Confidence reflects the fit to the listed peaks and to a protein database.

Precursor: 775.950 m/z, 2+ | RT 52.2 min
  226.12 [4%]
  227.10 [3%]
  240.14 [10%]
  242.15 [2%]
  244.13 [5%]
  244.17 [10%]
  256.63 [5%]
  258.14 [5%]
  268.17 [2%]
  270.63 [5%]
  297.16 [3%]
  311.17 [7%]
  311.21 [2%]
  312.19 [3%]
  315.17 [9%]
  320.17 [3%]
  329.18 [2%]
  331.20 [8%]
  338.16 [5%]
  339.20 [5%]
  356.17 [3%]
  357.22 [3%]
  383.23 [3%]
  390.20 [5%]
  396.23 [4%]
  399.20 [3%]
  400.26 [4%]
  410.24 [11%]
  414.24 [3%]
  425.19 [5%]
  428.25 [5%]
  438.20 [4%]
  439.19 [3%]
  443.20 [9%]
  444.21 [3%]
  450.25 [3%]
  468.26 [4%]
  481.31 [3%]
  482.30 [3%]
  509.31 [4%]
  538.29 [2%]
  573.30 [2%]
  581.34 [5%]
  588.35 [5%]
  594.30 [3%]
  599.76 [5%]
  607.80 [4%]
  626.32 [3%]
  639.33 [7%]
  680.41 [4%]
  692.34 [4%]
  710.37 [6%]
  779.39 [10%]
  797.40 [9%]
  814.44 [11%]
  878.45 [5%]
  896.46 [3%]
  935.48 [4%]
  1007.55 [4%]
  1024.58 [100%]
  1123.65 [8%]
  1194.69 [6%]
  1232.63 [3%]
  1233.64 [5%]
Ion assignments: 588.35 is y5+, 814.44 is y7+ +PE, 1024.58 is y9+ +PL, 1123.65 is y10+ +V, 1194.69 is y11+ +A, 258.14 is b3+ +LGS, 357.22 is b4+ +V, 428.25 is b5+ +A, 1007.55 is y9-NH3+, 240.14 is b3-H2O+, 339.20 is b4-H2O+, 410.24 is b5-H2O+, 509.31 is b6-H2O+, 400.26 is a5+, 226.12 is internal-GSV-H2O, 227.10 is internal-PE, 244.13 is internal-GSV, 268.17 is internal-AVP, 297.16 is internal-SNI-H2O, 315.17 is internal-SNI, 414.24 is internal-SNIV, 444.21 is internal-ESNI
Match: LGSVAVPLPESNIVR, probability 90%
Modified residues: none
Calculated mass: 1549.8828 Da
Bonds covered: 6 of 14
Measured neutral mass: 1549.885 Da
Residues the ladder does not order: L1-S3, P7-L8, P9-E10, S11-R15

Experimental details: The sample was prepared from Rattus rattus. Sample details: material: limb bone; extract: acid-insoluble guanidine hydrochloride extract. Cleaved with trypsin. The spectra were recorded on Q Exactive HF.